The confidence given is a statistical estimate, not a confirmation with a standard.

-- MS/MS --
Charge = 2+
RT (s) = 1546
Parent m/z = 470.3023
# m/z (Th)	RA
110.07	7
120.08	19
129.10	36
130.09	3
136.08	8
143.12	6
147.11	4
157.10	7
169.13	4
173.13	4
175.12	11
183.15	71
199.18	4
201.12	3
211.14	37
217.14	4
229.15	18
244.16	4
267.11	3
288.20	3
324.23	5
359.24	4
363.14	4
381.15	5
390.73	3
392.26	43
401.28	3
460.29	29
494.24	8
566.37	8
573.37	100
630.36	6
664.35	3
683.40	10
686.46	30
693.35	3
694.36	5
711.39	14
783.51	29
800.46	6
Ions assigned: 129.10 a2; 157.10 b2; 175.12 y1; 183.15 internal PI-CO; 211.14 internal PI; 324.23 internal PII; 359.24 y3; 392.26 y7²⁺; 460.29 y4; 573.37 y5; 686.46 y6; 783.51 y7
Sequences that fit:
- GVPIITLAR: confident
Formula: C43H78N12O11 | Bond coverage: 6 of 8 | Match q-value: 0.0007 | Precursor neutral mass: 938.590 Da | Termini: one end was not made by the enzyme

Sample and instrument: The enzyme used for digestion was trypsin. Peptides were fragmented with HCD and the spectra were recorded on Orbitrap Exploris 240.